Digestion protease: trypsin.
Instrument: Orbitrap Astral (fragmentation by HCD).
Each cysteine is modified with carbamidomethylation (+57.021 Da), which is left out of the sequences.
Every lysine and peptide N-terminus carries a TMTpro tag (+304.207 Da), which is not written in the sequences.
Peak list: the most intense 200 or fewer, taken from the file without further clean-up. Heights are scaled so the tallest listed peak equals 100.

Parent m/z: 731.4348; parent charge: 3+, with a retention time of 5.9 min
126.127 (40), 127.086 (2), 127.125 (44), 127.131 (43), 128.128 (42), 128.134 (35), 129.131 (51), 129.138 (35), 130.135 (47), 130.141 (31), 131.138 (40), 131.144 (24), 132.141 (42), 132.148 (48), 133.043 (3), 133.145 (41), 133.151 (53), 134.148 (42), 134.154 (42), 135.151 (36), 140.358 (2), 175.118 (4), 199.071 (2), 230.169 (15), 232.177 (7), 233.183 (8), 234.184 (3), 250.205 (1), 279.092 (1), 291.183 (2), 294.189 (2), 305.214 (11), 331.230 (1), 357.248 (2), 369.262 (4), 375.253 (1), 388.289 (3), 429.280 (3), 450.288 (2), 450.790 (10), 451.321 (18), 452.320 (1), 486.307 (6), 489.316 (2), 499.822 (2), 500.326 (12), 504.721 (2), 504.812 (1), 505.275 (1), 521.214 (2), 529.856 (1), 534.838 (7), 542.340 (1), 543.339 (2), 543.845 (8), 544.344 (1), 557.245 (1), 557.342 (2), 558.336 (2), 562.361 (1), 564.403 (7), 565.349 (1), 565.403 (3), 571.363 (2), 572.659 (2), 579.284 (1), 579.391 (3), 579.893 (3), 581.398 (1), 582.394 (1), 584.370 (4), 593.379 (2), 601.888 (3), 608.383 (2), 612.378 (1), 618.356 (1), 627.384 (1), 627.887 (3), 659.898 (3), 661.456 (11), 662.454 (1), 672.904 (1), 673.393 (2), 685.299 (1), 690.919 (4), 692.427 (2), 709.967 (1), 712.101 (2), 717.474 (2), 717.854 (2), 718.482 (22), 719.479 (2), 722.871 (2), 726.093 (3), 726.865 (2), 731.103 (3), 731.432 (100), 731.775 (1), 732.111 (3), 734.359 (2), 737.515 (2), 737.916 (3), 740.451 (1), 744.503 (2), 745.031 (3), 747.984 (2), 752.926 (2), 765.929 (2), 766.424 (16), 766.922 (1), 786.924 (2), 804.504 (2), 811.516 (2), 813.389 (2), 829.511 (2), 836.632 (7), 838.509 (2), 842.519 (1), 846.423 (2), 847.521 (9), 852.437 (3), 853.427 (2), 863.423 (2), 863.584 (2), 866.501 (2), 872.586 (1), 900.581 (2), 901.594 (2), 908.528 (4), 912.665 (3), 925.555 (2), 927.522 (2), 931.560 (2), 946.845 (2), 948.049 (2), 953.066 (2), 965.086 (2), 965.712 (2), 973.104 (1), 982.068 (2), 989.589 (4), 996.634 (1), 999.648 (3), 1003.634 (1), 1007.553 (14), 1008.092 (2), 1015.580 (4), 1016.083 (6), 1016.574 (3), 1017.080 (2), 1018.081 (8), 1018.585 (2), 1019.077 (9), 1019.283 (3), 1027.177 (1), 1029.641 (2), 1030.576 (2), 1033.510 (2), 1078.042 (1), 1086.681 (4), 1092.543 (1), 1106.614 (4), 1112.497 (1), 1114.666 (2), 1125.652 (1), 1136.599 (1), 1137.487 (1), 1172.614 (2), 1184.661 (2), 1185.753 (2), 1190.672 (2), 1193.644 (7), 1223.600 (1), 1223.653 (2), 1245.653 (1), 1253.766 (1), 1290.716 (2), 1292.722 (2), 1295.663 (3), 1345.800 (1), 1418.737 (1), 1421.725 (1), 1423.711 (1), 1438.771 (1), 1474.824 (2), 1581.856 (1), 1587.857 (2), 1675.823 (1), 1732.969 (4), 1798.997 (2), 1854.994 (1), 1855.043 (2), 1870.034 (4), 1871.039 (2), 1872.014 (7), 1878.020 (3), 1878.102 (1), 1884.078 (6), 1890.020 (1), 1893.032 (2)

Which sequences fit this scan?
KYVSVCEGPLK, 0.99

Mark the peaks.
reporter ion: 126.127
reporter ion: 127.125
reporter ion: 127.131
reporter ion: 128.128
reporter ion: 128.134
reporter ion: 129.131
reporter ion: 129.138
reporter ion: 130.135
reporter ion: 130.141
reporter ion: 131.138
reporter ion: 131.144
reporter ion: 132.141
reporter ion: 132.148
imm C(cam): 133.043
reporter ion: 133.145
reporter ion: 133.151
reporter ion: 134.148
reporter ion: 134.154
reporter ion: 135.151
whole tag: 305.214
y3^2: 331.230
b1^2: 369.262
b2^2: 450.790
y1: 451.321
y1 13C: 452.320
b3^2: 500.326
b4-18^2: 534.838
b4^2: 543.845
b4^2 13C: 544.344
y2: 564.403
y2 13C: 565.403
b5-18^2: 584.370
b5^2: 593.379
y3: 661.456
y3 13C: 662.454
b6^2: 673.393
y4: 718.482
p^3: 731.432
b1: 737.515
b7^2: 737.916
b8^2: 766.424
b8^2 13C: 766.922
y5-18: 829.511
y5: 847.521
a2: 872.586
b2: 900.581
b3: 999.648
y6: 1007.553
b4: 1086.681
y7: 1106.614
b5: 1185.753
y8: 1193.644
y9: 1292.722
y10-17: 1438.771
b7: 1474.824

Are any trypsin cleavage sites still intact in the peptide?
1 altogether: after K1.

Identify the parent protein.
RAB7A-interacting MON1-CCZ1 complex subunit 1 (RIMOC1, A6NDU8), residues 263 to 273.

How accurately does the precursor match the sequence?
The mass error is -1.4 ppm, as the calculated m/z is 731.4358.

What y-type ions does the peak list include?
y1, y2, y3, y4, y5, y6, y7, y8 and y9.